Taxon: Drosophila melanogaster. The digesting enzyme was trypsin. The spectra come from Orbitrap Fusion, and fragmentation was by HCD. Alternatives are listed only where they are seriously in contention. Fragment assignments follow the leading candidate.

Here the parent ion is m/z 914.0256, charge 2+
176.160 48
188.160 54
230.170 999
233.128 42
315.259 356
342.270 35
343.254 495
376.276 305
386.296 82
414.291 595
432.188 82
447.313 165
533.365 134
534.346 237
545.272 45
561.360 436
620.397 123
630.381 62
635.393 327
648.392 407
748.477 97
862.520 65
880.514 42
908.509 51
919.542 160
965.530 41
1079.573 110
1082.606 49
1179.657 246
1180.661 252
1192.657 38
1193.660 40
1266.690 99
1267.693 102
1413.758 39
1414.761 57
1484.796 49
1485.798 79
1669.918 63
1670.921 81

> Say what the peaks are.
376.276 is y1 | 447.313 is y2 | 534.346 is y3 | 635.393 is y4 | 748.477 is y5 | 862.520 is y6 | 919.542 is y7 | 1082.606 is y8 | 1179.657 is y9 | 1266.690 is y10 | 1413.758 is y11 | 1484.796 is y12 | 343.254 is b1 | 414.291 is b2 | 561.360 is b3 | 648.392 is b4 | 908.509 is b6 | 965.530 is b7 | 1079.573 is b8 | 1192.657 is b9 | 630.381 is b4-H2O | 315.259 is a1 | 386.296 is a2 | 533.365 is a3 | 620.397 is a4 | 880.514 is a6 | 432.188 is internal-PYGN | 545.272 is internal-PYGNI | 230.170 is intact tag | 1180.661 is y9 13C | 1193.660 is b9 13C | 1267.693 is y10 13C | 1414.761 is y11 13C | 1485.798 is y12 13C

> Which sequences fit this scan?
#1 [TMT6plex]-IAFSPYGNITSAK[TMT6plex] [99%]

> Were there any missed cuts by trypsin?
Missed cleavages: none.

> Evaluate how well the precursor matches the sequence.
Computed m/z 914.0245, giving +1.2 ppm error.